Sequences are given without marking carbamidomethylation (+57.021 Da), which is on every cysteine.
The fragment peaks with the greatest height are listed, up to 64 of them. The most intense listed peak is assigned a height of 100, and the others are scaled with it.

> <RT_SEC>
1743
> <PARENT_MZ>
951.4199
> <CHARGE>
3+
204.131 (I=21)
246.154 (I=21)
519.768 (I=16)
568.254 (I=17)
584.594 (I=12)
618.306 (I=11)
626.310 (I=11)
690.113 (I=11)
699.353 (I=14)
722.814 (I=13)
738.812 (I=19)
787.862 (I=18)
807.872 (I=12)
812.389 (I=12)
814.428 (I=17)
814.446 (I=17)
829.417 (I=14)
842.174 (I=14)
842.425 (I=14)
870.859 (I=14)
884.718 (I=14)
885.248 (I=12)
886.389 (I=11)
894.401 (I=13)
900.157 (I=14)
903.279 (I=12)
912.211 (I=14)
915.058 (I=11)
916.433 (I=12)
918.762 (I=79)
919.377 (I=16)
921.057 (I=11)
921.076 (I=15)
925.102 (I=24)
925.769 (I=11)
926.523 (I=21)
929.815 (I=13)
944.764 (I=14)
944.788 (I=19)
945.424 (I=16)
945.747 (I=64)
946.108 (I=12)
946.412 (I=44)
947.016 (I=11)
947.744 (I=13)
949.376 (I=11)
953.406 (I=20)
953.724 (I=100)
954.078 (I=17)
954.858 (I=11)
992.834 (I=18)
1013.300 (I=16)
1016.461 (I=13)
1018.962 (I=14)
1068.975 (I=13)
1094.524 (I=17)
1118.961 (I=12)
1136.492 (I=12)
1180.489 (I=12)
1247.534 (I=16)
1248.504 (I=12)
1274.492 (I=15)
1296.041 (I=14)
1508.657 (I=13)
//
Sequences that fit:
  TVCTRPPRS[Phospho]PNEVSLEQESEDDAR 0.85
PTMs: phosphorylation on S9; Elemental formula: C111H183N36O48PS; Mass error: -2.3 ppm; Intensity explained: 23%; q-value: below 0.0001; Species: Homo sapiens; Residues whose order the peaks leave open: T1-R5, P6-S9, P10-V13, S14-E16, E18-D22, A23-R24
Peak labels: 246.15 -> y2 | 568.25 -> b9++ | 618.31 -> b5 | 787.86 -> b13++ | 918.76 -> precursor-H3PO4+++ | 945.42 -> precursor-H2O+++ | 945.75 -> precursor-NH3+++ | 949.38 -> y8 | 1016.46 -> b17++ | 1068.98 -> y19-H3PO4++

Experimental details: The sample originates from Homo sapiens. Digestion of the proteins employed trypsin. Acquired on autoflex.